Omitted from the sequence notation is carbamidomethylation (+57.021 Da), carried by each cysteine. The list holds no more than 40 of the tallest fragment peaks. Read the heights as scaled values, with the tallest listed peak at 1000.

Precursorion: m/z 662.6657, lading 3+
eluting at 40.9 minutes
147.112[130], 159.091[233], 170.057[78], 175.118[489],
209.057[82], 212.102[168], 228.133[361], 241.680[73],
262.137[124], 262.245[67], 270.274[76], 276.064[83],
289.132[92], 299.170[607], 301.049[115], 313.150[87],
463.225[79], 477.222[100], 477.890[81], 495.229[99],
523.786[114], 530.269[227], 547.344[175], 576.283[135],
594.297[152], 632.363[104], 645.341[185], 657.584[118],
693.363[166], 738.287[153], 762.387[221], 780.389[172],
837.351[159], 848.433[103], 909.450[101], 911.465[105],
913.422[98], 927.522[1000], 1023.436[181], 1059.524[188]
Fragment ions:
147.112,y1
262.137,y2
632.363,y5
848.433,y7
1059.524,y9
530.269,y9²⁺
495.229,b5
594.297,b6
693.363,b7
780.389,b8
477.222,b5-H2O
576.283,b6-H2O
762.387,b8-H2O
909.450,b9-H2O
313.150,internal PNT
Top candidate: AANHTVVSFPNTDKLEDK
Est. probability: 99%
Calculated monoisotopic mass: 1984.9854 Da; Share of listed intensity explained: 30%; Cleavages seen: 9 of 17; Organism: Nitrospira moscoviensis; Measured neutral mass: 1984.975 Da

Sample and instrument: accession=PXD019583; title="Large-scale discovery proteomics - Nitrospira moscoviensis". Taxonomy: Nitrospira moscoviensis. Sample conditions: run type: fraction series; strain: M-1; genome: NZ_CP011801.1; material: cells; medium: NOB mineral salts medium with nitrite; setting: membrane bioreactor, steady state; extract: soluble protein fraction, high pH reversed-phase fractionated; fraction: high pH fraction 4. Digestion: trypsin. Spectrometer: Q Exactive.